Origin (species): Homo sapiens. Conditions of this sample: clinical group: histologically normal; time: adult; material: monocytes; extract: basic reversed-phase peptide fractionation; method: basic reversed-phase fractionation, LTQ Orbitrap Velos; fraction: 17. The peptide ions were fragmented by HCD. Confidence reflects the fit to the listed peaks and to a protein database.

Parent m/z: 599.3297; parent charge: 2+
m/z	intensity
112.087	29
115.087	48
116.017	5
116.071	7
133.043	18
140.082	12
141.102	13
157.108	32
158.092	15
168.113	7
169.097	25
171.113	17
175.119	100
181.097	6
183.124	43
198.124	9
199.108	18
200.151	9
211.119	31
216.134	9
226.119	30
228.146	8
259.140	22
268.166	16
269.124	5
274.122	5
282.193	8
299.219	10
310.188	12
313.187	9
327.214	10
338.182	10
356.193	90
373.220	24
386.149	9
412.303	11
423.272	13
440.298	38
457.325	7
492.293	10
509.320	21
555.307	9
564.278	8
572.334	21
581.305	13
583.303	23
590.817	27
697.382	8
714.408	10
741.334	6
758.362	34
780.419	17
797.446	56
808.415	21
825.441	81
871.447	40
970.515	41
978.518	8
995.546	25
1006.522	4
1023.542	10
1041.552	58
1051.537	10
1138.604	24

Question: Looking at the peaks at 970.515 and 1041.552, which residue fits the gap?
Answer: Peak-to-peak difference 71.037; matches alanine (A), residue mass 71.037.

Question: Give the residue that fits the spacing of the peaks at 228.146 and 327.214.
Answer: Subtraction gives 99.068, which matches the residue mass of valine (V) (99.068).

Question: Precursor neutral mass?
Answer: 1196.645 Da, found by subtracting 1.00728 from the m/z and multiplying the difference by 2.

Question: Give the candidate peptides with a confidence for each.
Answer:
1. RAVLC(+57.02)PQPTR (confidence 99%)

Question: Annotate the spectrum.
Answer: 175.12 [y1], 373.22 [y3], 758.36 [y6], 871.45 [y7], 970.52 [y8], 1041.55 [y9], 228.15 [b2], 327.21 [b3], 440.30 [b4], 697.38 [b6], 825.44 [b7], 1023.54 [b9], 157.11 [y1-H2O], 158.09 [y1-NH3], 259.14 [y2-NH3], 356.19 [y3-NH3], 581.31 [y5-NH3], 741.33 [y6-NH3], 211.12 [b2-NH3], 310.19 [b3-NH3], 423.27 [b4-NH3], 583.30 [b5-NH3], 808.42 [b7-NH3], 1006.52 [b9-NH3], 200.15 [a2], 299.22 [a3], 412.30 [a4], 797.45 [a7], 995.55 [a9], 590.82 [prec-NH3++], 171.11 [int(AV)], 181.10 [int(PT-H2O)], 198.12 [int(PQ-CO)], 199.11 [int(PT)], 226.12 [int(PQ)], 274.12 [int(LC(+57.02))], 386.15 [int(C(+57.02)PQ)], 112.09 [imm R-NH3], 133.04 [imm C(cam)]